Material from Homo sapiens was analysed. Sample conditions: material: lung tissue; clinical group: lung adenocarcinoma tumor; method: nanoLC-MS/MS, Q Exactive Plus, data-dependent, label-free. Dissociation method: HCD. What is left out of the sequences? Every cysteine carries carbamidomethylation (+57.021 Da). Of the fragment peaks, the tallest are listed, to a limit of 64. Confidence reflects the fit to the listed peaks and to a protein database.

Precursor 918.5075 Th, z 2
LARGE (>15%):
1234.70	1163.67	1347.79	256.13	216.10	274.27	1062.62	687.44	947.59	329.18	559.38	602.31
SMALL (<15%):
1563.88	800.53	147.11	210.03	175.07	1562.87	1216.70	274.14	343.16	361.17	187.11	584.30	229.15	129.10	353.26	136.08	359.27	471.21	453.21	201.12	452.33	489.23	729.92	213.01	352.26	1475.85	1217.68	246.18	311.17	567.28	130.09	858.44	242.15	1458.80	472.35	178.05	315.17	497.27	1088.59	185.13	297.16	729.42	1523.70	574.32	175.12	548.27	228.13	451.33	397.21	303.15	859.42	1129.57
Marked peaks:
ion	m/z
y1 +K	147.11
y2 +V	246.18
y3 +L	359.27
y4 +L	472.35
y5 +S	559.38
y6 +Q	687.44
y7 +I	800.53
y8 +F	947.59
y9 +D	1062.62
y10 +T	1163.67
y11 +A	1234.70
y12 +L	1347.79
y13 +Q	1475.85
y14 +S	1562.87
b2 +SS	175.07
b3 +V	274.14
b4 +S	361.17
b5 +Q	489.23
b6 +L	602.31
y1-H2O	129.10
y1-NH3	130.09
y2-NH3	229.15
y11-H2O	1216.70
y11-NH3	1217.68
y13-NH3	1458.80
y13-H2O(2+)	729.42
y13-NH3(2+)	729.92
b3-H2O	256.13
b4-H2O	343.16
b5-H2O	471.21
b6-H2O	584.30
a6	574.32
int(LA)	185.13
int(SV)	187.11
int(SL)	201.12
int(SQ)	216.10
int(QL)	242.15
int(VSQ-H2O)	297.16
int(SQL-H2O)	311.17
int(VSQ)	315.17
int(SQL)	329.18
y14 M+1	1563.88
Matches: {"SSVSQLATDFIQSLLVK": "very high, 99%"}
Mods: none
Calculated monoisotopic mass: 1835.0040 Da
Precursor mass error: -2.0 ppm
Matched intensity: 83%
Taxon: Homo sapiens
Order not shown by the fragments: none